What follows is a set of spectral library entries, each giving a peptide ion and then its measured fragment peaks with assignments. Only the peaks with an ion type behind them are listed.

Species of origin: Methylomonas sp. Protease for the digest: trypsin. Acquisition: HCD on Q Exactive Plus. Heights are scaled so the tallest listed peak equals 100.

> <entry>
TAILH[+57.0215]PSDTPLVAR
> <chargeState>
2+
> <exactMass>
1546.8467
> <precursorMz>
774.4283
ProductMz	Height [%]	assignment
110.0717	7	Imm-H
145.0976	3	a2
158.0929	3	y1-NH3
173.0922	12	b2
175.1192	20	y1
185.1297	3	int AI
246.1571	3	y2
280.1773	7	int LH[+57.0215]-CO
286.1761	21	b3
292.1405	5	int H[+57.0215]P
308.1720	13	int LH[+57.0215]
555.3622	4	y5
565.3452	19	a5
575.3055	13	y10^2+
593.3428	18	b5
656.4081	29	y6
858.4677	7	y8
892.4498	3	b8
955.5215	100	y9
1149.6014	16	y10
1203.6295	3	b11
1262.6757	3	y11
Assignment confidence: high, 90%